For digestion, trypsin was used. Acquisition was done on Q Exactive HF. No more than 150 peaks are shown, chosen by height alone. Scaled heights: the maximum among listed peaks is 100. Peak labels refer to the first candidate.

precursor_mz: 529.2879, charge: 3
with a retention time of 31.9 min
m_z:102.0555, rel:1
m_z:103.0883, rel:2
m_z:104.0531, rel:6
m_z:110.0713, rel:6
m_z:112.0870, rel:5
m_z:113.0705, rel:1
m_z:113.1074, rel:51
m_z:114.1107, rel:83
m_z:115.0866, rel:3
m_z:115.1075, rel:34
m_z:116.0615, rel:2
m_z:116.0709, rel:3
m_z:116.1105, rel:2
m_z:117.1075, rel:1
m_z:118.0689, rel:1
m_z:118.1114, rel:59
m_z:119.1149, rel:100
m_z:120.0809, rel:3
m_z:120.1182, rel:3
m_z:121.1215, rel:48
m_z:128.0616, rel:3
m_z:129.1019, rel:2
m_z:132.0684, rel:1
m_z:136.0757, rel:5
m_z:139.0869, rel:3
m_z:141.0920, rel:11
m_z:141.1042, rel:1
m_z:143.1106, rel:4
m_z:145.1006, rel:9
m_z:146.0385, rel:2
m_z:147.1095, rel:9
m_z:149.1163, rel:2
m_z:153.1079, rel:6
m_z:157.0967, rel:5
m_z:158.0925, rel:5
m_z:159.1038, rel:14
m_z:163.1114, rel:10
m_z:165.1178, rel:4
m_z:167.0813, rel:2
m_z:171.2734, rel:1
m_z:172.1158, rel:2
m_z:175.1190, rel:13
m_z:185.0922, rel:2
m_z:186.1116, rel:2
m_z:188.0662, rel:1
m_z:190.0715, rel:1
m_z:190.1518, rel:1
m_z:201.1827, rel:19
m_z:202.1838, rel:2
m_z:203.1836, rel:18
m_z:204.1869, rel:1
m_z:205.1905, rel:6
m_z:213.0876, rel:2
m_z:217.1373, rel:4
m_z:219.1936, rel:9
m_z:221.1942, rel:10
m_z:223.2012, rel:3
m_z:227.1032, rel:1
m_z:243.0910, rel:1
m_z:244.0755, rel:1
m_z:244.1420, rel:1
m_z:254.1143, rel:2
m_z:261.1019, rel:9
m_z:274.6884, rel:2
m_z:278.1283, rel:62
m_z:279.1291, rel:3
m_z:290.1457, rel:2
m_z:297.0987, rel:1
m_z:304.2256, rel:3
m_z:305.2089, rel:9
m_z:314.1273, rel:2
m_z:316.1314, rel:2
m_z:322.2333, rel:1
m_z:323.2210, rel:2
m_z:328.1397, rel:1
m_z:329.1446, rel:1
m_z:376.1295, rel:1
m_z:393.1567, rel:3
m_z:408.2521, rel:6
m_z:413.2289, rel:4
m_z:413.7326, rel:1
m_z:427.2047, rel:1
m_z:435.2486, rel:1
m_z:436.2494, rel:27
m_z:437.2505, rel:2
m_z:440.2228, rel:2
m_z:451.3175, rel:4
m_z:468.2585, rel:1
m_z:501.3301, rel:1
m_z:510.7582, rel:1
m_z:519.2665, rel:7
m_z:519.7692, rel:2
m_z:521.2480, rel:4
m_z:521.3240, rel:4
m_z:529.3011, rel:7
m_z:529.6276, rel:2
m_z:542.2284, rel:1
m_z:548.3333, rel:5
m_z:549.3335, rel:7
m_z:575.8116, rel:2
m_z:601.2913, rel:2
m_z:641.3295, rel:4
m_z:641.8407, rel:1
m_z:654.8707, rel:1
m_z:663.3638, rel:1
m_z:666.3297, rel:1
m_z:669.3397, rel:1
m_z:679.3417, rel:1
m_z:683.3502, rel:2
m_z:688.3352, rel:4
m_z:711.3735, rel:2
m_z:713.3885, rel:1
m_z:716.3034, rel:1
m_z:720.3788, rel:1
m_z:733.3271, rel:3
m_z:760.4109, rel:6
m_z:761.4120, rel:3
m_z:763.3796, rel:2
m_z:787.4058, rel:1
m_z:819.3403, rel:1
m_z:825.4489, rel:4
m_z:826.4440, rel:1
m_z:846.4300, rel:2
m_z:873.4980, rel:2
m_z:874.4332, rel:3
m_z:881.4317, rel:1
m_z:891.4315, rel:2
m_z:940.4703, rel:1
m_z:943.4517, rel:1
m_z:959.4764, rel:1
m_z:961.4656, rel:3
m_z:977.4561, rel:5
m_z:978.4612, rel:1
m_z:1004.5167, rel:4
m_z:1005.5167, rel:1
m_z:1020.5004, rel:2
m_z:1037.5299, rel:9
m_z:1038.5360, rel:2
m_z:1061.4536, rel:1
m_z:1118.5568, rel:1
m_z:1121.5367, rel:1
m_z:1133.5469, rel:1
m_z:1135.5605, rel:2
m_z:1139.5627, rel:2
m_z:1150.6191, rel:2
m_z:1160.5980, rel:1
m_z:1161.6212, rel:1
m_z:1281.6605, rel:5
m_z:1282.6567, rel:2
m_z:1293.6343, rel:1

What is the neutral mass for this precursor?
The neutral mass is 1584.842 Da, from (m/z − 1.00728) × 3.

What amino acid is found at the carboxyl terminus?
Arginine, i.e. R.

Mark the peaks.
104.0531 is immonium M, 112.0870 is immonium R-NH3, 113.1074 is tag reporter, 114.1107 is tag reporter, 115.1075 is tag reporter, 116.1105 is tag reporter, 117.1075 is tag reporter, 118.1114 is tag reporter, 119.1149 is tag reporter, 120.1182 is tag reporter, 121.1215 is tag reporter, 158.0925 is y1-NH3+, 175.1190 is y1+, 261.1019 is y2-NH3+, 278.1283 is y2+, 279.1291 is y2+ isotope, 305.2089 is intact tag, 376.1295 is y3-NH3+, 393.1567 is y3+, 408.2521 is a1+, 413.2289 is y4++, 413.7326 is y4++ isotope, 436.2494 is b1+, 437.2505 is b1+ isotope, 510.7582 is y6-NH3++, 519.2665 is y6++, 519.7692 is y6++ isotope, 549.3335 is b2+, 575.8116 is y7++, 654.8707 is b6++, 760.4109 is internal PDK(+304.21)D, 761.4120 is internal PDK(+304.21)D isotope, 825.4489 is y4+, 940.4703 is y5+, 1020.5004 is y6-NH3+, 1037.5299 is y6+, 1038.5360 is y6+ isotope, 1150.6191 is y7+

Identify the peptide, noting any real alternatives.
(+304.21)-MLPDK(+304.21)DCR
Certainty: very strong